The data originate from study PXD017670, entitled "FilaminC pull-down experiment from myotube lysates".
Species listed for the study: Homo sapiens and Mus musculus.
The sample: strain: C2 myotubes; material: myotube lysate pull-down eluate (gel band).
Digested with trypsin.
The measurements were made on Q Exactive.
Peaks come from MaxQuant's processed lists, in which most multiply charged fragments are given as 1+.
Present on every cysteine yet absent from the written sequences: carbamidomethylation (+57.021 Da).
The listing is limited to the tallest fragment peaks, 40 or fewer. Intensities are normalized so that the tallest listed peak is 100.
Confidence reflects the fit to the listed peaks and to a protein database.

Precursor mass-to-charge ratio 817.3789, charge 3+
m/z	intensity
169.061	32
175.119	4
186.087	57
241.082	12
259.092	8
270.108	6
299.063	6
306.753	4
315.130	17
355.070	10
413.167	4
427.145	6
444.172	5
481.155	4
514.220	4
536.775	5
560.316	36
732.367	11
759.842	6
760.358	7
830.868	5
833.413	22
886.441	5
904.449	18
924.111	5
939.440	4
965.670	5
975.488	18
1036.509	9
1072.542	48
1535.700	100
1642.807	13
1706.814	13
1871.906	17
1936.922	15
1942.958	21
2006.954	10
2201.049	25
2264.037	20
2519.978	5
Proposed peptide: GQEEATQTTM(ox)REPAATGDVQGTR (confidence 0.99)
Molecular formula: C96H160N32O41S
Calculated mass: 2449.1139 Da
Matched intensity: 62%
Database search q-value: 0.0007
Protein: Xin actin-binding repeat-containing protein 1 (Xirp1, O70373)
Location: 170-192
Measured neutral mass: 2449.115 Da
Order not fixed by the main ion series: G1-Q2, A5-Q7, T8-E12, G17-D18, V19-T22
Fragment assignments:
175.119	y1 +R
560.316	y5
732.367	y7 +GD
833.413	y8 +T
904.449	y9 +A
975.488	y10 +A
1072.542	y11 +P
536.775	y11 2+
1706.814	y16
2006.954	y19 +ATQ
186.087	b2 +GQ
315.130	b3 +E
444.172	b4 +E
886.441	y9-H2O
1642.807	y16-CH4SO
1942.958	y19-CH4SO
2201.049	y21-CH4SO
169.061	b2-NH3
427.145	b4-NH3
241.082	EE-H2O internal
259.092	EE internal